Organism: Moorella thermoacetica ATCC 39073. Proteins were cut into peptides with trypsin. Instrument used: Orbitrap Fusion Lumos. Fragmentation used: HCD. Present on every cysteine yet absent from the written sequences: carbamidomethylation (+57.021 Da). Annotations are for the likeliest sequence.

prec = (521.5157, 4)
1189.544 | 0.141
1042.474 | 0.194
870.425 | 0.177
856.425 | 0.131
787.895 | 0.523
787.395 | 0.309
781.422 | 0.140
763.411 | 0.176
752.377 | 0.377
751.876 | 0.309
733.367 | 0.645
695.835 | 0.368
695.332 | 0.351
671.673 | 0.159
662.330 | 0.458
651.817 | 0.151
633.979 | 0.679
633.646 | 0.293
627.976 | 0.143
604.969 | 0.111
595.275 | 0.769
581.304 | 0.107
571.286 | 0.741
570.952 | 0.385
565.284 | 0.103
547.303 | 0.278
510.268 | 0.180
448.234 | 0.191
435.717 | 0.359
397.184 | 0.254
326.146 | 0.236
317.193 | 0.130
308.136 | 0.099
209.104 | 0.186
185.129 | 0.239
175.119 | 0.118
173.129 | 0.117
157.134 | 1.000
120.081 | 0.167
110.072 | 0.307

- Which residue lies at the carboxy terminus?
  It is arginine (R).

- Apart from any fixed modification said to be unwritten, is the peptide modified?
  No, nothing to report.

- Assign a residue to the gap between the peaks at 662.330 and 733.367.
  The match is alanine (A): gap 71.037, residue mass 71.037.

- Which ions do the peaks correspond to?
  175.12 [y1 +R] | 317.19 [y3 +AA] | 448.23 [y4 +M] | 547.30 [y5 +V] | 662.33 [y6 +D] | 733.37 [y7 +A] | 870.43 [y8 +H] | 435.72 [y8++] | 1042.47 [y10 +GD] | 1189.54 [y11 +F] | 595.28 [y11++] | 397.18 [y11+++] | 651.82 [y12++ +I] | 695.33 [y13++ +S] | 751.88 [y14++ +L] | 787.40 [y15++ +A] | 570.95 [y16+++ +H] | 633.65 [y18+++ +ST] | 185.13 [b2 +AL] | 510.27 [b5 +STH] | 581.30 [b6 +A] | 781.42 [b8 +LS] | 763.41 [b8-H2O] | 157.13 [a2] | 209.10 [int HA] | 308.14 [int STH-H2O] | 326.15 [int STH] | 110.07 [H immonium] | 120.08 [F immonium] | 571.29 [y16+++ 13C] | 695.84 [y13++ 13C] | 752.38 [y14++ 13C] | 787.90 [y15++ 13C]

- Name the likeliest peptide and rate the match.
  ALSTHALSIFGDHADVMAAR
Estimated probability: 99%

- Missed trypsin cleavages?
  No missed cleavages.

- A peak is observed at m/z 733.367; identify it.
  mz=733.367; ion=y7; description=the last 7 residues (ADVMAAR), charge 1+

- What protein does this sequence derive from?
  Pyruvate:ferredoxin oxidoreductase (Moth_0064, Q2RMD6), residues 113 to 132 (shared; other genes: 1).

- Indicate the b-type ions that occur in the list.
  b2, b5, b6 and b8.